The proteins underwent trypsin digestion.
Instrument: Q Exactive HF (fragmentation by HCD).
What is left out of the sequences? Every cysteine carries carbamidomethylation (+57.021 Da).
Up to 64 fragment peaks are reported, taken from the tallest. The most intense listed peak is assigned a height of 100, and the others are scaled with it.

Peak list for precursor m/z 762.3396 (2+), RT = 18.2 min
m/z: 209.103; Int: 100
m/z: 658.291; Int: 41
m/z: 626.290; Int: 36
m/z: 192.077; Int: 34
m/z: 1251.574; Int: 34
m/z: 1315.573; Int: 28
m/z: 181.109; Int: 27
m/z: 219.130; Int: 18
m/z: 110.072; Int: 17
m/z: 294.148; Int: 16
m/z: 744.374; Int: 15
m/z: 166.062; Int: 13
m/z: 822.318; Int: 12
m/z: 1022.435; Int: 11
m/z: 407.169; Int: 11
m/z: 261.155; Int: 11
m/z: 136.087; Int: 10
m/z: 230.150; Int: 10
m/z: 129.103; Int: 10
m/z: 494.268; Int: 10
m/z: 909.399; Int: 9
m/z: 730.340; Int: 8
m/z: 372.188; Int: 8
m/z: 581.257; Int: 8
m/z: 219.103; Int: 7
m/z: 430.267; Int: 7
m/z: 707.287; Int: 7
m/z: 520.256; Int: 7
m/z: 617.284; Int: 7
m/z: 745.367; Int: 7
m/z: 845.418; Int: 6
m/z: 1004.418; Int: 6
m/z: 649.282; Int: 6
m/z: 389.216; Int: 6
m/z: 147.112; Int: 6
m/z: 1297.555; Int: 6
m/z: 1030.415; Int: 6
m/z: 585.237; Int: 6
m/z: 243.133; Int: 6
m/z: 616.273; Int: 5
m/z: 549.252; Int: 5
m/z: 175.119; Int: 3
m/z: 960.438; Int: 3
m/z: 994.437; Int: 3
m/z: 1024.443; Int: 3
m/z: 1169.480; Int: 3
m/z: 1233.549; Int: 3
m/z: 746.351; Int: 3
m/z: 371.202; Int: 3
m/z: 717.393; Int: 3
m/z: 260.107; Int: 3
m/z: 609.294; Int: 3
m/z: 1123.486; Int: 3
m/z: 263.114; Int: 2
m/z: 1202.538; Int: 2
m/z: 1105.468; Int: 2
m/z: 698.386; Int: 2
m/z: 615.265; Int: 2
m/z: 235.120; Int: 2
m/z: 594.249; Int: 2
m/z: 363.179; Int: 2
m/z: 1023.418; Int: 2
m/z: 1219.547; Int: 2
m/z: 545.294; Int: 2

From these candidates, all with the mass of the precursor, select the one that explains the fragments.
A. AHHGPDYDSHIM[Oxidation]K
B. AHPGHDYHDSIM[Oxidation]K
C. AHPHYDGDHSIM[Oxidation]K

B (AHPGHDYHDSIM[Oxidation]K). The matched b and y ions number 9 for A, 14 for B and 8 for C.

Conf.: 99%
Peak identities: b2 at 209.103, y11 2+ at 658.291, y11-CH4SO 2+ at 626.290, y11-CH4SO at 1251.574, y11 at 1315.573, a2 at 181.109, imm. H at 110.072, y2 at 294.148, internal PGHD at 407.169, y2-CH4SO at 230.150, y1-H2O at 129.103, y4 at 494.268, y7 at 909.399, p-CH4SO 2+ at 730.340, y9 2+ at 581.257, y4-CH4SO at 430.267, internal PGHDYH at 707.287, y7-CH4SO at 845.418, y11-H2O 2+ at 649.282, y1 at 147.112, y11-H2O at 1297.555, b9 at 1030.415, y9-CH4SO 2+ at 549.252, y8-CH4SO at 960.438, y8 at 1024.443, y6 at 746.351, y5 at 609.294, b6 at 615.265, internal HP at 235.120, b4 at 363.179, y5-CH4SO at 545.294